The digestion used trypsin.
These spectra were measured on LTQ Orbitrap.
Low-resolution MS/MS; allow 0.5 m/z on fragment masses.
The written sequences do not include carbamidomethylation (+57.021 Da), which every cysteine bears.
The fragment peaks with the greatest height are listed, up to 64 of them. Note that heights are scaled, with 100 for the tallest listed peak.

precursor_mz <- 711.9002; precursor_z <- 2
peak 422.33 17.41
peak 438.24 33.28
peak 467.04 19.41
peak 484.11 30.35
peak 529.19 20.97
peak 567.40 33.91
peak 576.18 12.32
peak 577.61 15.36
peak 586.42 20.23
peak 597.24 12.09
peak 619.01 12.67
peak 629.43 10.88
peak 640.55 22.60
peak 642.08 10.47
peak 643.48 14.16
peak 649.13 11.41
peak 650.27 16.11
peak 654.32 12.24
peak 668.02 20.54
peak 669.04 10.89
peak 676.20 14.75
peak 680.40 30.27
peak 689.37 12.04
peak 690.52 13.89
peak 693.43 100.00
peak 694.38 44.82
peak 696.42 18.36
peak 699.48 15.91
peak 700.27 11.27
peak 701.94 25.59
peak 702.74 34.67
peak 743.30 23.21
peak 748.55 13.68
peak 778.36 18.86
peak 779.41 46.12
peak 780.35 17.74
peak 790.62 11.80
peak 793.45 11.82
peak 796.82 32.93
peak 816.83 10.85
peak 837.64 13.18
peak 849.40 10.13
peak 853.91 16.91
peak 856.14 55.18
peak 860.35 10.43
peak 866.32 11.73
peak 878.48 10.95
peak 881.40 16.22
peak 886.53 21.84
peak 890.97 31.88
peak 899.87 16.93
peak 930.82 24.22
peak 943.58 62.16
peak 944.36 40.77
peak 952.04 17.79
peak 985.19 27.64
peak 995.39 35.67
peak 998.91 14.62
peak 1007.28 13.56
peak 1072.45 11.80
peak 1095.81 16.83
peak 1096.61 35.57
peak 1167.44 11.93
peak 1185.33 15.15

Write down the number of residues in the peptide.
14 residues long.

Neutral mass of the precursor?
That works out to 1421.786 Da: (m/z − 1.00728) × 2.

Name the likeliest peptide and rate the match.
1) AAAITSDLLESLGR[Label:13C(6)] (prob. 0.99)

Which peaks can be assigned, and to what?
438.24 → y4
567.40 → y5
680.40 → y6
702.74 → p-H2O^2
743.30 → b8
793.45 → y7
995.39 → y9
1072.45 → b11
1096.61 → y10

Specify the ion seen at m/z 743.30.
m/z 743.30 is identified as b8, representing the first 8 residues (AAAITSDL), charge 1+.

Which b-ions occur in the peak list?
b8 and b11.

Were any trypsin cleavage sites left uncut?
Missed sites: 0.